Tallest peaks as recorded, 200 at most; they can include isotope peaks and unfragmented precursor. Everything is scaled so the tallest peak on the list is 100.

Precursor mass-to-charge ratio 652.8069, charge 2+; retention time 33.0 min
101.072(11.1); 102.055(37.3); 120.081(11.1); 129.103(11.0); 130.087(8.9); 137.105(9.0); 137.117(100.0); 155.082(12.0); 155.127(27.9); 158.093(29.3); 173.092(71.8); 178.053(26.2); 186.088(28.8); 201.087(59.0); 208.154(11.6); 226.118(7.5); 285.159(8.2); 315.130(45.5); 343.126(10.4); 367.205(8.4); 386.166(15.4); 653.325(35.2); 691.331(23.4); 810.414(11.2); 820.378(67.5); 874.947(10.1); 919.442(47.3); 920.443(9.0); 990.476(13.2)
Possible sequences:
  AENAVEC[+57.0215]FQTK[+8.0142], probability 99%
Theoretical neutral mass: 1303.5958 Da
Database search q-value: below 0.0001
Observed mass: 1303.599 Da
Stretches of unproven order: A1-E2, C7-T10
Fragment annotation: {"155.127": "y1", "691.331": "y5", "820.378": "y6", "919.442": "y7", "990.476": "y8", "201.087": "b2", "315.130": "b3", "386.166": "b4", "137.117": "y1-18", "367.205": "y3-17", "173.092": "a2", "158.093": "int NA-28", "186.088": "int NA", "101.072": "Q immonium", "102.055": "E immonium", "120.081": "F immonium", "920.443": "y7 M+1"}

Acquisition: Protein digestion was performed with trypsin. MS2 spectra: HCD, acquired on Q Exactive.